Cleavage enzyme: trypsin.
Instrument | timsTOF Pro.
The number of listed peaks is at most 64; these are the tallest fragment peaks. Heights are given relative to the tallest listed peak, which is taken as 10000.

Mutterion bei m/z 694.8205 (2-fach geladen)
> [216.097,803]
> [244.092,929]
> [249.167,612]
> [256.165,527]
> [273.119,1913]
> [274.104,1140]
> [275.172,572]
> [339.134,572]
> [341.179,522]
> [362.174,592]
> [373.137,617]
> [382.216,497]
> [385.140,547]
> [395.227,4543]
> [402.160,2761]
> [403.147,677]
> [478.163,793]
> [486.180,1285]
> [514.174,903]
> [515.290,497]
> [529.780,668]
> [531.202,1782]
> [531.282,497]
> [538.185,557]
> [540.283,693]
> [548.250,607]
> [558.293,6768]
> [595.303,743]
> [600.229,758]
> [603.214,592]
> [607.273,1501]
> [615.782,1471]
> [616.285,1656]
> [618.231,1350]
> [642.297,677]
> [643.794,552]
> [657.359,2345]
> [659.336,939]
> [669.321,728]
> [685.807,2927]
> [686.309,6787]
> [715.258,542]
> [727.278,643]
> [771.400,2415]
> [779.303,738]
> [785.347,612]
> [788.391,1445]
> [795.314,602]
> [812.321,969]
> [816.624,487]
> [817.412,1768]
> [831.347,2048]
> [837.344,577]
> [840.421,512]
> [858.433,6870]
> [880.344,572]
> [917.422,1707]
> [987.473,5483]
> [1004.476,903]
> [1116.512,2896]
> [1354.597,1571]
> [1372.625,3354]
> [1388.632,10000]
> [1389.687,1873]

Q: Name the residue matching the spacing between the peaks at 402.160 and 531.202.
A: The difference is 129.042, which corresponds to glutamate (E), residue mass 129.043.

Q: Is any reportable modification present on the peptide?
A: No reportable modification.

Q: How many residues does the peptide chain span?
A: It contains 12 residues.

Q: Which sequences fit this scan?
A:
1. SANEESNVYFTK (confidence 99%)

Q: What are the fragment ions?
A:
mz,ion
395.23,y3
558.29,y4
657.36,y5
771.40,y6
858.43,y7
987.47,y8
1116.51,y9
615.78,y10²⁺
273.12,b3
402.16,b4
531.20,b5
618.23,b6
831.35,b8
540.28,y4-H2O
840.42,y7-H2O
607.27,y10-NH3²⁺
642.30,y11-H2O²⁺
514.17,b5-NH3
600.23,b6-H2O
685.81,prec-H2O²⁺
686.31,prec-NH3²⁺
1388.63,prec
216.10,internal NE-CO
244.09,internal NE
373.14,internal NEE
616.29,y10²⁺ isotope